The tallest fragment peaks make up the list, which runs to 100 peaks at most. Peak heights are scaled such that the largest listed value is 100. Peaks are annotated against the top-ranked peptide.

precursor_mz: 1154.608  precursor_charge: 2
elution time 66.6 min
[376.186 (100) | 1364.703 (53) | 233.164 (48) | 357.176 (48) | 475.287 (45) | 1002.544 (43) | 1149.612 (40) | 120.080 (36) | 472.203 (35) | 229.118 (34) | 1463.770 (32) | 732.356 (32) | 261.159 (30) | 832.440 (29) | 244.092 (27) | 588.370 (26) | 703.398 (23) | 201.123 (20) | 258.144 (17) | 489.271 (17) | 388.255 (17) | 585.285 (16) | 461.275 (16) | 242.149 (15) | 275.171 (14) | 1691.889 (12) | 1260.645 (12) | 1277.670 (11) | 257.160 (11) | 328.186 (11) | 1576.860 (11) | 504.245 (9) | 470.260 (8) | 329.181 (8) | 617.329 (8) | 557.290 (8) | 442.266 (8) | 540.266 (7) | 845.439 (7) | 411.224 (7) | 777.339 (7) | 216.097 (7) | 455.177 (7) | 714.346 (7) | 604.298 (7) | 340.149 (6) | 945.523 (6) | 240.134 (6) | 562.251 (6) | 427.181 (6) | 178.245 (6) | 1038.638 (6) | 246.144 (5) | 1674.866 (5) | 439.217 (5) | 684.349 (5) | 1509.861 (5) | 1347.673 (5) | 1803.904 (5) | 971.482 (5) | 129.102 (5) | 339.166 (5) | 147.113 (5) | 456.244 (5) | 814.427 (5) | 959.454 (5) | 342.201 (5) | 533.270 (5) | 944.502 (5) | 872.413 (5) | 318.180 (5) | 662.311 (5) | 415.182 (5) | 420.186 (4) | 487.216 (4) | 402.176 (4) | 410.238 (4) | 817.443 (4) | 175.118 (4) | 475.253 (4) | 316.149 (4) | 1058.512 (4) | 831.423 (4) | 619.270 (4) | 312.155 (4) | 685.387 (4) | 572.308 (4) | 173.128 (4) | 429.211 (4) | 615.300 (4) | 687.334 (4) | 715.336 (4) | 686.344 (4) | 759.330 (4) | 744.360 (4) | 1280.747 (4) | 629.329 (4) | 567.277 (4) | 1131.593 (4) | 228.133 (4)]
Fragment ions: 376.186 = b3 | 1364.703 = y12 | 233.164 = a2 | 357.176 = DLQ internal | 475.287 = y4 | 1002.544 = y9 | 1149.612 = y10 | 120.080 = F immonium | 472.203 = DLQD internal | 229.118 = ID internal | 1463.770 = y13 | 732.356 = b6 | 261.159 = b2 | 832.440 = y7 | 244.092 = QD internal | 588.370 = y5 | 703.398 = y6 | 201.123 = LS internal | 258.144 = y2-NH3 | 489.271 = b4 | 388.255 = y3 | 461.275 = a4 | 242.149 = LQ internal | 275.171 = y2 | 1691.889 = y15 | 1260.645 = y11-NH3 | 1277.670 = y11 | 257.160 = y2-H2O | 328.186 = DIV internal | 1576.860 = y14 | 470.260 = IDLQ internal | 329.181 = SLQ internal | 617.329 = b5 | 442.266 = LSLQ internal | 845.439 = b7 | 216.097 = SQ internal | 714.346 = b6-H2O | 945.523 = y8 | 1674.866 = y15-NH3 | 1347.673 = y12-NH3 | 129.102 = y1-H2O | 147.113 = y1 | 456.244 = QDIV internal | 814.427 = y7-H2O | 342.201 = IDL internal | 944.502 = b8 | 318.180 = FGI internal | 415.182 = GIED internal | 420.186 = SQFG internal | 817.443 = a7 | 316.149 = DLS internal | 685.387 = y6-H2O | 173.128 = LS-CO internal | 1131.593 = y10-H2O
Likeliest peptide: FIDLQDIVSQFGIEDLSLQK [confident, 99%]
Modifications: none
Calculated mass: 2307.1998 Da
Bonds covered: 18 of 19

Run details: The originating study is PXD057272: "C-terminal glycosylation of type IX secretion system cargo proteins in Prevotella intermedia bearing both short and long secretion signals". Sampled organism(s): Prevotella intermedia ATCC 25611 = DSM 20706. Experimental condition: strain: ATCC 25611; medium: brain-heart infusion and tryptic soy broth with hemin, vitamin K and cysteine; time: 24 h growth. Peptides were generated by digestion with trypsin. The instrument used was Orbitrap Fusion Lumos.